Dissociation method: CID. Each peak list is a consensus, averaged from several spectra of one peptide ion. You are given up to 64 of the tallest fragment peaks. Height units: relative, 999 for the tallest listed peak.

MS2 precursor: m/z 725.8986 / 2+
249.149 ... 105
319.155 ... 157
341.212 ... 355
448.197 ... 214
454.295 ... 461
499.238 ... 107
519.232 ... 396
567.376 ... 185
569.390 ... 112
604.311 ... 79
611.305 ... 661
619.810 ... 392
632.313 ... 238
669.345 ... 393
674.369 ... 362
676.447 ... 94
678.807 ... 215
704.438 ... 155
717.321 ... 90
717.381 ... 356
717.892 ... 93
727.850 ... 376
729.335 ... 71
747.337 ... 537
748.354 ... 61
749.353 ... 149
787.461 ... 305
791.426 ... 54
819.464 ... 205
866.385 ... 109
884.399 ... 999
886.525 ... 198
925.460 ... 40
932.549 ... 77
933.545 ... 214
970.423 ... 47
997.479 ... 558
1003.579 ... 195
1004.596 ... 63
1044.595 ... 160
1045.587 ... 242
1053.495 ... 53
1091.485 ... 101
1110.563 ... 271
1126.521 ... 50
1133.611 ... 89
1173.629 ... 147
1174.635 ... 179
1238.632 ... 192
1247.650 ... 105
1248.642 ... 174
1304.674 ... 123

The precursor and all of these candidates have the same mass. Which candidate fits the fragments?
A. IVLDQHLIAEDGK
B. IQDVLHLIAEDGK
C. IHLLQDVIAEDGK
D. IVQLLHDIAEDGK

D; IVQLLHDIAEDGK.

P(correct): 99%
Peak annotations: y8 884.40 | y11-NH3^2 611.31 | y9 997.48 | y7 747.34 | b4 454.30 | y5 519.23 | y12^2 669.35 | y11^2 619.81 | prec-NH3^2 717.38 | b3 341.21 | y10 1110.56 | y6 632.31 | y4 448.20 | b7 819.46 | b9 1003.58 | y11 1238.63 | b5 567.38 | y3 319.16 | b6 704.44 | b12 1304.67 | y8-H2O 866.39 | y9^2 499.24 | b11 1247.65 | a6 676.45 | prec-NH3^2 isotope 717.89 | b8 932.55 | y7-H2O 729.34 | b9 isotope 1004.60